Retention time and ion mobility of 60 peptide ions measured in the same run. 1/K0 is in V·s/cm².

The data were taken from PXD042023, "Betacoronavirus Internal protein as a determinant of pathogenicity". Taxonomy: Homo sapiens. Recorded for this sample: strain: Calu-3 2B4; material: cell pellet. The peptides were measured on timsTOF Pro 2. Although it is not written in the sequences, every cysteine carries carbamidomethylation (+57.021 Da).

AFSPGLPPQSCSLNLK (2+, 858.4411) RT 38.7 min; 1/K0 = 1.096
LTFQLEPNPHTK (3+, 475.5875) RT 29.2 min; 1/K0 = 0.759
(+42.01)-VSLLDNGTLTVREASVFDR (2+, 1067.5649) RT 47.2 min; 1/K0 = 1.192
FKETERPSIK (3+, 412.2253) RT 12.0 min; 1/K0 = 0.750
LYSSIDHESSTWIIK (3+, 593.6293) RT 36.5 min; 1/K0 = 0.816
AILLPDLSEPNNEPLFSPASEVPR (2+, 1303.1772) RT 51.4 min; 1/K0 = 1.345
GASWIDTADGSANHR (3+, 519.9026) RT 22.4 min; 1/K0 = 0.825
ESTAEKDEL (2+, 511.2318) RT 12.4 min; 1/K0 = 0.817
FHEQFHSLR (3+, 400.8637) RT 15.2 min; 1/K0 = 0.746
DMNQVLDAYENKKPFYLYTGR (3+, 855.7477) RT 43.4 min; 1/K0 = 1.025
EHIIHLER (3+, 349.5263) RT 13.6 min; 1/K0 = 0.719
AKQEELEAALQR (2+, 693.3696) RT 22.0 min; 1/K0 = 0.982
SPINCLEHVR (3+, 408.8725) RT 23.0 min; 1/K0 = 0.729
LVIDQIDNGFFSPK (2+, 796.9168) RT 46.9 min; 1/K0 = 1.084
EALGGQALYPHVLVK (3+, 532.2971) RT 36.2 min; 1/K0 = 0.859
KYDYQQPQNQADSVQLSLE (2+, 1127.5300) RT 36.6 min; 1/K0 = 1.210
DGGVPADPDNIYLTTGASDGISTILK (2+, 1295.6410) RT 50.0 min; 1/K0 = 1.408
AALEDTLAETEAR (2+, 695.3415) RT 30.9 min; 1/K0 = 1.001
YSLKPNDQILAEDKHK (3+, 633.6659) RT 21.0 min; 1/K0 = 0.908
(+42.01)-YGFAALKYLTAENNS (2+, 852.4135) RT 38.8 min; 1/K0 = 1.105
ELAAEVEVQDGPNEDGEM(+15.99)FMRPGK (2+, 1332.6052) RT 36.3 min; 1/K0 = 1.391
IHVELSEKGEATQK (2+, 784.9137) RT 15.7 min; 1/K0 = 1.121
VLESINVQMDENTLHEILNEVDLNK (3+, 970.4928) RT 53.1 min; 1/K0 = 1.064
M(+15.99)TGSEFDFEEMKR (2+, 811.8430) RT 29.2 min; 1/K0 = 1.032
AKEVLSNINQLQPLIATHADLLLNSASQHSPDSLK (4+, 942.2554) RT 46.8 min; 1/K0 = 1.154
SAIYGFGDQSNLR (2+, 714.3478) RT 33.3 min; 1/K0 = 1.003
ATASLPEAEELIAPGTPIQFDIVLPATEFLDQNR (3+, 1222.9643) RT 58.4 min; 1/K0 = 1.139
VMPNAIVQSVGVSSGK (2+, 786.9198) RT 36.0 min; 1/K0 = 1.061
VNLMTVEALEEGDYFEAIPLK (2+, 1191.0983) RT 54.1 min; 1/K0 = 1.278
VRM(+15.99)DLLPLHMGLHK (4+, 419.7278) RT 30.5 min; 1/K0 = 0.747
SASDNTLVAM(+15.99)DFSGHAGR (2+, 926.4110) RT 25.8 min; 1/K0 = 1.137
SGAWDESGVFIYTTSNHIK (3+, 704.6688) RT 40.3 min; 1/K0 = 0.986
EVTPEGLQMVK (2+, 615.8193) RT 31.2 min; 1/K0 = 0.933
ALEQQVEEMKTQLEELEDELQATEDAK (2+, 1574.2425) RT 54.0 min; 1/K0 = 1.455
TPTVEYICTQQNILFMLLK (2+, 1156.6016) RT 55.7 min; 1/K0 = 1.274
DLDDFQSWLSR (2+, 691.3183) RT 48.2 min; 1/K0 = 0.975
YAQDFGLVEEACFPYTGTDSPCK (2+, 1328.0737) RT 45.7 min; 1/K0 = 1.330
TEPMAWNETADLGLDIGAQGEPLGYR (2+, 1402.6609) RT 49.8 min; 1/K0 = 1.377
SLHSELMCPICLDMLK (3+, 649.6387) RT 45.0 min; 1/K0 = 0.876
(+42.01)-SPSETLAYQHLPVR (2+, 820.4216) RT 54.0 min; 1/K0 = 1.127
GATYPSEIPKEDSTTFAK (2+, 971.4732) RT 28.6 min; 1/K0 = 1.161
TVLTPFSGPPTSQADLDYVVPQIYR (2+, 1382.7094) RT 51.4 min; 1/K0 = 1.373
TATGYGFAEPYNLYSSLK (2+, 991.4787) RT 44.9 min; 1/K0 = 1.184
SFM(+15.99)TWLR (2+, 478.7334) RT 40.9 min; 1/K0 = 0.795
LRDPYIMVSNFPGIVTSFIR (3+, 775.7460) RT 53.5 min; 1/K0 = 0.932
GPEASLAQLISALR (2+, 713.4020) RT 52.5 min; 1/K0 = 1.034
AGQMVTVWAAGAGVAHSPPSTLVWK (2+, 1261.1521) RT 44.6 min; 1/K0 = 1.461
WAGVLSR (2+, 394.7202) RT 25.0 min; 1/K0 = 0.755
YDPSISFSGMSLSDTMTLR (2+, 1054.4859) RT 48.8 min; 1/K0 = 1.218
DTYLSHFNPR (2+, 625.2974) RT 27.6 min; 1/K0 = 0.932
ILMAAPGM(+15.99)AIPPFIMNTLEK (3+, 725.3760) RT 52.9 min; 1/K0 = 1.018
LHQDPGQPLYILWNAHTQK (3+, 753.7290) RT 38.5 min; 1/K0 = 1.050
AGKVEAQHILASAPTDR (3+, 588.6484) RT 20.4 min; 1/K0 = 0.820
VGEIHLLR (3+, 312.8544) RT 24.8 min; 1/K0 = 0.705
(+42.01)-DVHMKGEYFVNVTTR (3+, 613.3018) RT 47.0 min; 1/K0 = 0.835
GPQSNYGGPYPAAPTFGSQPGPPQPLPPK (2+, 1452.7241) RT 39.9 min; 1/K0 = 1.375
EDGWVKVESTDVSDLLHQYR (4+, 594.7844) RT 44.2 min; 1/K0 = 0.828
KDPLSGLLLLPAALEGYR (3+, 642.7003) RT 53.7 min; 1/K0 = 0.860
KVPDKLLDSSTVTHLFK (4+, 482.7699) RT 36.8 min; 1/K0 = 0.806
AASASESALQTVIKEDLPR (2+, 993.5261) RT 40.4 min; 1/K0 = 1.255